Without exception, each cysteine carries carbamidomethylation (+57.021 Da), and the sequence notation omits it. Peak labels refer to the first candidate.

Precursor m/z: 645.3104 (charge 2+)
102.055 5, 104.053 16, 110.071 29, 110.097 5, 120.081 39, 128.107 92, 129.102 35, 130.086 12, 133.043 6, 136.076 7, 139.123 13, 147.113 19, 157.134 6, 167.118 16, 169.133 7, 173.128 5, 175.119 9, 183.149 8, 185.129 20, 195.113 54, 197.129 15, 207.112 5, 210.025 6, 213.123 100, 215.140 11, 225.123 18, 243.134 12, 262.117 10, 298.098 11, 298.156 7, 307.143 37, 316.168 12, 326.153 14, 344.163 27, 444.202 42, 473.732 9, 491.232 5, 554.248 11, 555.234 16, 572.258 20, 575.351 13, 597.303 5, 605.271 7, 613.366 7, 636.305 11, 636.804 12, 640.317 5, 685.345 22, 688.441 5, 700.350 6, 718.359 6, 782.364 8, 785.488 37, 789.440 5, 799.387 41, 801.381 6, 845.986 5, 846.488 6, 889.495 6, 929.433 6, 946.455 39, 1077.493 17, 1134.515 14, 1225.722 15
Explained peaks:
* 104.053 = Imm-M
* 110.071 = Imm-H
* 120.081 = Imm-F
* 128.107 = a1
* 129.102 = y1-18
* 130.086 = y1-17
* 133.043 = Imm-C(cam)
* 147.113 = y1
* 185.129 = a2
* 195.113 = b2-18
* 213.123 = b2
* 262.117 = internal FN
* 298.098 = internal HC
* 307.143 = y2
* 316.168 = a3
* 326.153 = b3-18
* 344.163 = b3
* 444.202 = y3
* 473.732 = y7(2+)
* 491.232 = b4
* 554.248 = y4-18
* 555.234 = y4-17
* 572.258 = y4
* 605.271 = b5
* 636.305 = parent-18(2+)
* 636.804 = parent-18(2+) isotope
* 685.345 = y5
* 700.350 = b6-18
* 718.359 = b6
* 782.364 = y6-17
* 799.387 = y6
* 929.433 = y7-17
* 946.455 = y7
* 1077.493 = y8
* 1134.515 = y9
Likeliest peptide: [Acetyl]-LGMFNIQHCK - good
Modified residues: acetylation on the N-terminus; Explained intensity: 75%; Bond coverage: 9 of 9; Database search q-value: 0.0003; From protein: Alpha-1-antitrypsin (SERPINA1, P01009); Location: 248-257; Protein's organism: Homo sapiens; Residues whose order the peaks leave open: none

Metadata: Taxonomy: Homo sapiens. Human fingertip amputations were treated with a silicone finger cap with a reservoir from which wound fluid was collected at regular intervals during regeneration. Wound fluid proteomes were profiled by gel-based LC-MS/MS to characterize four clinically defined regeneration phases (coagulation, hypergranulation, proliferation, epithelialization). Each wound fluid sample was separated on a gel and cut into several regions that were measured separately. Sample conditions: material: wound fluid; clinical group: fingertip amputation wound; treatment: silicone finger cap. Peptides were produced with trypsin as the protease. Instrument for these spectra: Q Exactive HF.